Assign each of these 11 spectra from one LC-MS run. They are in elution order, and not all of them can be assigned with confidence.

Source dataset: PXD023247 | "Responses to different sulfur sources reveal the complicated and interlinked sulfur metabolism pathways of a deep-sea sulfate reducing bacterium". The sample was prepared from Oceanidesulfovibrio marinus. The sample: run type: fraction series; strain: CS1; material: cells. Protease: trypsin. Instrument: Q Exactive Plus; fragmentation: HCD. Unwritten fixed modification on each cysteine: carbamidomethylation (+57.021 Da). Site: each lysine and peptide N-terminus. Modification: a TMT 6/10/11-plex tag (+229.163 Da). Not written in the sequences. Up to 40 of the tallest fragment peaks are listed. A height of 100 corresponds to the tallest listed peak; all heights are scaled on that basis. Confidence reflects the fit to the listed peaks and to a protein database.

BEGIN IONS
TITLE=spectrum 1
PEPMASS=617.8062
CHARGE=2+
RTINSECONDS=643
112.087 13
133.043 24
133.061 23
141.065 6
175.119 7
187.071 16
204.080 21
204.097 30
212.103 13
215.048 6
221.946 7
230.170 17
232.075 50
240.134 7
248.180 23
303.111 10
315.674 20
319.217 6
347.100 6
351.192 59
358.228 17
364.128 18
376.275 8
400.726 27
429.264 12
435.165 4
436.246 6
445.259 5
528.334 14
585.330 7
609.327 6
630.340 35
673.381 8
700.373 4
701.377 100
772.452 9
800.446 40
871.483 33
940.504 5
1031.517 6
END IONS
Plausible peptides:
  GASGQAVACAN (99%)
PTMs: only the fixed ones; Taxon: Oceanidesulfovibrio marinus; Peptide ends: one end was not made by the enzyme
Interpreted peaks: y1 = 133.061, y2 = 204.097, y3 = 364.128, y4 = 435.165, b2 = 358.228, b3 = 445.259, b5 = 630.340, b6 = 701.377, b7 = 800.446, b8 = 871.483, b9 = 1031.517, y2-NH3 = 187.071, y3-NH3 = 347.100, a6 = 673.381, a7 = 772.452, int(AC-CO) = 204.080, int(AC) = 232.075, int(ACA) = 303.111, immonium C(cam) = 133.043, intact tag = 230.170

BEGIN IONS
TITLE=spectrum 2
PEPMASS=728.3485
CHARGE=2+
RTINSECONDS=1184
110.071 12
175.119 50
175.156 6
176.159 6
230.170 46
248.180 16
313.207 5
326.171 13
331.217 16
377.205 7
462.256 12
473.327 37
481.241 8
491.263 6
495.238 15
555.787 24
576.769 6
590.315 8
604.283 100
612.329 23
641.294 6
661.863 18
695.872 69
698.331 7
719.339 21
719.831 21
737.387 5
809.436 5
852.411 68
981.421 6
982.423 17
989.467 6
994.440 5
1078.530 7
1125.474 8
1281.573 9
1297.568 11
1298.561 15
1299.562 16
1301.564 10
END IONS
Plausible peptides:
  TMQFDHYER (99%)
PTMs: only the fixed ones; Taxon: Oceanidesulfovibrio marinus; Peptide ends: one end was not made by the enzyme
Interpreted peaks: y1 = 175.119, y4 = 604.283, y7 = 994.440, y8 = 1125.474, b1 = 331.217, b2 = 462.256, b3 = 590.315, b4 = 737.387, b5 = 852.411, b6 = 989.467, b6++ = 495.238, b7++ = 576.769, b8 = 1281.573, b8++ = 641.294, p-H2O++ = 719.339, p-NH3++ = 719.831, immonium H = 110.071, intact tag = 230.170

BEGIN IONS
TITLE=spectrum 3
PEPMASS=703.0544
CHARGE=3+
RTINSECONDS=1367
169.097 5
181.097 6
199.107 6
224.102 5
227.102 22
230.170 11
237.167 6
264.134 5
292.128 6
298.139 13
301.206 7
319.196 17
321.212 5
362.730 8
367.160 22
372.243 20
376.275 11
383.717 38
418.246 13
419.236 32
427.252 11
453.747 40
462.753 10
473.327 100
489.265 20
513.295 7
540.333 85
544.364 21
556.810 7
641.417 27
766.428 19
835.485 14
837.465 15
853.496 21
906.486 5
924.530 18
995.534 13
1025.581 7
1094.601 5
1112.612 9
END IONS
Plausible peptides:
  AAPAPEASASTAET(-h2o)PAPK (80%)
  AAPAPEASASTAE(-h2o)TPAPK (10%)
Taxon: Oceanidesulfovibrio marinus
Interpreted peaks (top candidate): y1 = 376.275, y2 = 473.327, y2++ = 237.167, y3 = 544.364, y4 = 641.417, y4++ = 321.212, y5++ = 362.730, y6 = 853.496, y6++ = 427.252, y7 = 924.530, y8 = 1025.581, y8++ = 513.295, y9 = 1112.612, y9++ = 556.810, b1 = 301.206, b2 = 372.243, b4 = 540.333, b6 = 766.428, b7 = 837.465, b9 = 995.534, y6-H2O = 835.485, y6-H2O++ = 418.246, y9-H2O = 1094.601, b8-H2O = 906.486, int(AP) = 169.097, int(T(-h2o)P) = 181.097, int(PE-CO) = 199.107, int(PE) = 227.102, int(APE) = 298.139, intact tag = 230.170

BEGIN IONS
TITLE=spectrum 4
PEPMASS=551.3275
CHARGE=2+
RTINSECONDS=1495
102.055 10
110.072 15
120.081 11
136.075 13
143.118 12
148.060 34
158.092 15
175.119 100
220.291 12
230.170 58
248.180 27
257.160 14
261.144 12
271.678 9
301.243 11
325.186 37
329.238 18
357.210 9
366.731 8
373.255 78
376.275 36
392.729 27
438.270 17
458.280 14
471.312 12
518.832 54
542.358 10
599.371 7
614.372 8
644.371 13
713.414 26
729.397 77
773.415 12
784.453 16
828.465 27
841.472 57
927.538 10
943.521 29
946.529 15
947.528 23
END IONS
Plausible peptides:
  VEGVN(deam)VVR (99%)
PTMs: deamidation on N5; Taxon: Oceanidesulfovibrio marinus
Interpreted peaks: y1 = 175.119, y3 = 373.255, y6 = 644.371, y7 = 773.415, b1 = 329.238, b2 = 458.280, b4 = 614.372, b5 = 729.397, b6 = 828.465, b7 = 927.538, y1-NH3 = 158.092, y2-NH3 = 257.160, a1 = 301.243, immonium E = 102.055, intact tag = 230.170

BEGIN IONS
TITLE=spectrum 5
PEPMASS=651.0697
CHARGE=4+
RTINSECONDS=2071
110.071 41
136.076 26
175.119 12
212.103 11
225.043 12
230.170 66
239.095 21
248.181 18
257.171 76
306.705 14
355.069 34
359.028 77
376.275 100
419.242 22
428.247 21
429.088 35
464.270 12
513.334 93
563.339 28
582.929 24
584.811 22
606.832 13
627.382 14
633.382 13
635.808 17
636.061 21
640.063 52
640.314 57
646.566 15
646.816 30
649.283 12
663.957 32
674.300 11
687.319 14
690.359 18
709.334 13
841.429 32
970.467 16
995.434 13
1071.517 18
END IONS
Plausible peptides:
  YAVYDETIPNPTDENVHK + a calcium ion in place of two protons (+37.947 Da) (site open) (90%)
Taxon: Oceanidesulfovibrio marinus
Interpreted peaks: y1 = 376.275, y2 = 513.334, y2++ = 257.171, y3++ = 306.705, y5++ = 428.247, y10++ = 709.334, b2 = 464.270, b3 = 563.339, b5 = 841.429, b6 = 970.467, b7 = 1071.517, y5-H2O++ = 419.242, p-H2O++++ = 646.566, p-NH3++++ = 646.816, int(PN) = 212.103, immonium H = 110.071, immonium Y = 136.076, intact tag = 230.170

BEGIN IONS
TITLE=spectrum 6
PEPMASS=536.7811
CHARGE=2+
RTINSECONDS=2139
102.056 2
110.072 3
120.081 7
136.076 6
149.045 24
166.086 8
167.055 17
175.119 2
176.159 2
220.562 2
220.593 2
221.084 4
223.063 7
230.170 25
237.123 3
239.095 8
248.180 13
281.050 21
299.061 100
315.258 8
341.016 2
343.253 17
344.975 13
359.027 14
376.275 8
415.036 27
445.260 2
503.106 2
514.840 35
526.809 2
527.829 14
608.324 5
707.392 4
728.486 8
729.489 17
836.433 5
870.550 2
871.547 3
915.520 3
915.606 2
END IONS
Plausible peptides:
  QSYVEAF (80%)
Interpreted peaks: y1 = 166.086, y2 = 237.123, b2 = 445.260, b3 = 608.324, b4 = 707.392, b5 = 836.433, immonium E = 102.056, immonium F = 120.081, immonium Y = 136.076, intact tag = 230.170

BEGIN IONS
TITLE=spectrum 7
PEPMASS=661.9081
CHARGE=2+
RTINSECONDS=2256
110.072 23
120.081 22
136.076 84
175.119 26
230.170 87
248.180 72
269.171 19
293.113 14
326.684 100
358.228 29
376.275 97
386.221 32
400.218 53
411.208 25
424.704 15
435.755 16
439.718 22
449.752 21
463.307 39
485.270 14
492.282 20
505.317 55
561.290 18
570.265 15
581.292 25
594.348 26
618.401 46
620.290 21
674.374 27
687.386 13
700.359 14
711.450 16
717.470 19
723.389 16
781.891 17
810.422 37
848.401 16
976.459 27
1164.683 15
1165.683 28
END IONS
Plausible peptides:
  QTVELFK (40%)
Interpreted peaks: y1 = 376.275, b1 = 358.228, b4 = 687.386, immonium F = 120.081, intact tag = 230.170

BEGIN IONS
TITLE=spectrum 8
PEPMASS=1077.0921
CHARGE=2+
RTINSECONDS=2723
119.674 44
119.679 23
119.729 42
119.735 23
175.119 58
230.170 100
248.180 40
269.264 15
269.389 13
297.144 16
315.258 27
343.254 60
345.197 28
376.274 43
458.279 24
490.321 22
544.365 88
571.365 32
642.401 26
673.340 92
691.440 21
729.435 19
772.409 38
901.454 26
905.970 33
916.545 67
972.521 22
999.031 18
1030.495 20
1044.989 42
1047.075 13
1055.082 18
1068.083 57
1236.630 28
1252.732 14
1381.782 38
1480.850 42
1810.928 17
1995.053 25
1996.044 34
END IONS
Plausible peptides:
  DLLASNEYTPQFPAK via the M+1 peak (99%)
PTMs: only the fixed ones
Interpreted peaks: y1 = 376.274, y3 = 544.365, y4 = 691.440, y6 = 916.545, b1 = 345.197, b2 = 458.279, b3 = 571.365, b4 = 642.401, b5 = 729.435, b7 = 972.521, b9 = 1236.630, p-NH3++ = 1068.083, intact tag = 230.170

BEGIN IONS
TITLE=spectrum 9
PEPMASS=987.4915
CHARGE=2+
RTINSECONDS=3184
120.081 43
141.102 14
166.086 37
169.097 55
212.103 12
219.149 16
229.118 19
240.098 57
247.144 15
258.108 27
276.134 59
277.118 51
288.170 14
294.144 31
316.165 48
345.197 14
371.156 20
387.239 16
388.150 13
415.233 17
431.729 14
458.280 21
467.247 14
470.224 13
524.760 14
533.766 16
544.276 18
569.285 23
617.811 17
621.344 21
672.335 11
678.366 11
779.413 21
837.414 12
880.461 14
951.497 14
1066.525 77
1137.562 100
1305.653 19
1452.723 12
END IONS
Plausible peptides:
  DIYGTTADAPAFVEQF (99%)
PTMs: only the fixed ones; Peptide ends: one end was not made by the enzyme
Interpreted peaks: y1 = 166.086, y2 = 294.144, y7 = 837.414, b1 = 345.197, b2 = 458.280, b3 = 621.344, b4 = 678.366, b5 = 779.413, b6 = 880.461, b7 = 951.497, b8 = 1066.525, b9 = 1137.562, b11 = 1305.653, b12 = 1452.723, y2-H2O = 276.134, y2-NH3 = 277.118, int(AP-CO) = 141.102, int(AP) = 169.097, int(FV-CO) = 219.149, int(VE) = 229.118, int(EQ-H2O) = 240.098, int(FV) = 247.144, int(EQ) = 258.108, int(PAF) = 316.165, int(PAFV) = 415.233, int(PAFVE) = 544.276, int(PAFVEQ) = 672.335, immonium F = 120.081

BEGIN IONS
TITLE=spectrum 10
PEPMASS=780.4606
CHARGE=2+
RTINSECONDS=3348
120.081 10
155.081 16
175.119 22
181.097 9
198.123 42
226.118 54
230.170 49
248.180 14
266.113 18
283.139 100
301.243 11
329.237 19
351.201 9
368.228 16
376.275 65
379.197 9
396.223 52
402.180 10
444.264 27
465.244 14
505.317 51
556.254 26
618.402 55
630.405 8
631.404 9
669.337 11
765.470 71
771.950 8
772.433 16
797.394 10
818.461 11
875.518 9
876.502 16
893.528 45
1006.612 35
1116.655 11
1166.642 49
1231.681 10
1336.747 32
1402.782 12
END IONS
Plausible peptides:
  VDFNLIAGIAAAR (45%)
  VDFNIIAGIAAAR (25%)
Interpreted peaks (top candidate): y1 = 175.119, y11 = 1116.655, y12 = 1231.681, b1 = 329.237, b2 = 444.264, b5 = 818.461, a1 = 301.243, p-NH3++ = 771.950, immonium F = 120.081, intact tag = 230.170

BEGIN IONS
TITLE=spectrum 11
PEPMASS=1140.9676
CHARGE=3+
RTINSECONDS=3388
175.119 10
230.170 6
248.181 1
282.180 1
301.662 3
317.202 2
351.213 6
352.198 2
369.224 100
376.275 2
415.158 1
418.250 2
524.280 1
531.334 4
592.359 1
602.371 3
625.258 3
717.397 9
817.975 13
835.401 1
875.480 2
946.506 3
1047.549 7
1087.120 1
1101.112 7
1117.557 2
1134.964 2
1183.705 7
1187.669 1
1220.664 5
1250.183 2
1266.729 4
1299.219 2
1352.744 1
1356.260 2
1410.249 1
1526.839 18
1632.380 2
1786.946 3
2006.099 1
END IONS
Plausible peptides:
  STLADTGATPLALMVDGKPEAVLGVADPPR (90%)
PTMs: only the fixed ones; Peptide ends: one end was not made by the enzyme
Interpreted peaks: y1 = 175.119, y3 = 369.224, y12 = 1220.664, y14++ = 817.975, y21++ = 1187.669, y25++ = 1352.744, y26++ = 1410.249, b1 = 317.202, b2 = 418.250, b3 = 531.334, b4 = 602.371, b5 = 717.397, b8 = 946.506, b9 = 1047.549, b16 = 1786.946, b18++ = 1101.112, b22++ = 1299.219, b27++ = 1526.839, y3-H2O = 351.213, y3-NH3 = 352.198, p-H2O+++ = 1134.964, int(PLA) = 282.180, intact tag = 230.170